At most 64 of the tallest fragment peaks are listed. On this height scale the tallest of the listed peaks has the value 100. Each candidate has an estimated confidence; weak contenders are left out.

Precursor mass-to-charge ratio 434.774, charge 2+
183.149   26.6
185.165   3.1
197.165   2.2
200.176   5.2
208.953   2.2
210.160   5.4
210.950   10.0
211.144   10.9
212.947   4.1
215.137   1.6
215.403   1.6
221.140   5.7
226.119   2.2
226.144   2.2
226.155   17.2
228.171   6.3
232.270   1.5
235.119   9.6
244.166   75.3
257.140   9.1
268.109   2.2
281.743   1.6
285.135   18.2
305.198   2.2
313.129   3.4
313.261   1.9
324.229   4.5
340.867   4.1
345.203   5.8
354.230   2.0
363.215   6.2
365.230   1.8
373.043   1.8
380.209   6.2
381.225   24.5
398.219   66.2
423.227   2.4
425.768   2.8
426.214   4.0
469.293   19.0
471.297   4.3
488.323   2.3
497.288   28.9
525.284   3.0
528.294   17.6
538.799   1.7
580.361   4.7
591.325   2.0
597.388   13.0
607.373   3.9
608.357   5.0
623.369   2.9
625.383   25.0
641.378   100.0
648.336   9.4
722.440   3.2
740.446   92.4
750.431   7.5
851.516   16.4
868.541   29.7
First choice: KVLFHPK
Chance of being right: 0.99
PTMs: none | Formula: C43H69N11O8 | Monoisotopic mass: 867.5331 Da | Share of listed intensity explained: 78% | Bonds covered: 6 of 6 | Protein match: Nucleoporin NUP82 (NUP82, P40368) | Protein positions: 129-135 | Taxon: Saccharomyces cerevisiae
Fragment ions:
mz,ion
641.378,y5+
740.446,y6+
244.166,y2+
398.219,int. LFH
868.541,p+
497.288,int. VLFH
625.383,b5+
381.225,y3+
285.135,int. FH
528.294,y4+
226.155,y2-H2O+
597.388,a5+
211.144,b2-NH3+
235.119,int. HP
257.140,int. FH-CO
228.171,b2+
363.215,y3-H2O+
210.160,b2-H2O+
200.176,a2+
608.357,b5-NH3+
324.229,b3-NH3+
471.297,b4-NH3+
607.373,b5-H2O+
722.440,b6+
425.768,p-H2O++
488.323,b4+
313.261,a3+

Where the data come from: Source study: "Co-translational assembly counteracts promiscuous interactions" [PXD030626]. This sample is of Saccharomyces cerevisiae origin. Conditions of this sample: material: affinity pull-down eluate. The digesting enzyme was trypsin. The peptides were measured on Orbitrap Fusion Lumos. Multiply charged fragments may be listed at their singly charged m/z, since the data were charge-deconvoluted.